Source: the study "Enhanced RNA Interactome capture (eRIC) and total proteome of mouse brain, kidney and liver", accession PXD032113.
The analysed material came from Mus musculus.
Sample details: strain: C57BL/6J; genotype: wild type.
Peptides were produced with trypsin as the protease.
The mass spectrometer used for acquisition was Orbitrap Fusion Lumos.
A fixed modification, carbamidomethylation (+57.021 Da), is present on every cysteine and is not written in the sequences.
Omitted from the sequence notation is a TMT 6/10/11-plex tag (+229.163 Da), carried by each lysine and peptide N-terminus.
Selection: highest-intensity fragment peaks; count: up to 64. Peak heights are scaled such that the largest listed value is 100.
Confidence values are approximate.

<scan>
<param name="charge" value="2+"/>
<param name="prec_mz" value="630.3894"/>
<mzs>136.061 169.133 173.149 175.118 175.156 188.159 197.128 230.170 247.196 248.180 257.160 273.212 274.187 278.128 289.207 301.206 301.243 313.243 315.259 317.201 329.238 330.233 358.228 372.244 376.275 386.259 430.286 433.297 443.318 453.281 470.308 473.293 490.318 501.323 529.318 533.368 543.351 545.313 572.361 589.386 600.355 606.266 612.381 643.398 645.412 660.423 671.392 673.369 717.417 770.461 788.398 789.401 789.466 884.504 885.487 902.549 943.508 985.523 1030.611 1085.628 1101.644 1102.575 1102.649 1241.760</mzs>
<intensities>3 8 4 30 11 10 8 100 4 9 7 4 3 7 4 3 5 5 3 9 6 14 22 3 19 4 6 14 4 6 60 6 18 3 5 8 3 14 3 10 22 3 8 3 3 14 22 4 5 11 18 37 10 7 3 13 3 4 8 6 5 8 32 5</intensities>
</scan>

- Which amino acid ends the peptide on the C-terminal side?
  The residue is lysine (K).

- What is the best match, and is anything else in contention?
  QLEAVNK (confident, 99%)

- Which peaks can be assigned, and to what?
  intact tag at 230.17, a1 at 330.23, b1 at 358.23, y1 at 376.28, a2 at 443.32, y2-17 at 473.29, y2 at 490.32, a3 at 572.36, y3 at 589.39, b3 at 600.36, y4-17 at 643.40, y4 at 660.42, b4 at 671.39, b5 at 770.46, y5 at 789.47, b6 at 884.50, y6 at 902.55

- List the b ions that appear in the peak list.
  b1, b3, b4, b5 and b6.

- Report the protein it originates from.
  E3 ubiquitin-protein ligase RNF213 (Rnf213, E9Q555), residues 4342 to 4348; the same sequence is also encoded elsewhere (other genes: 1).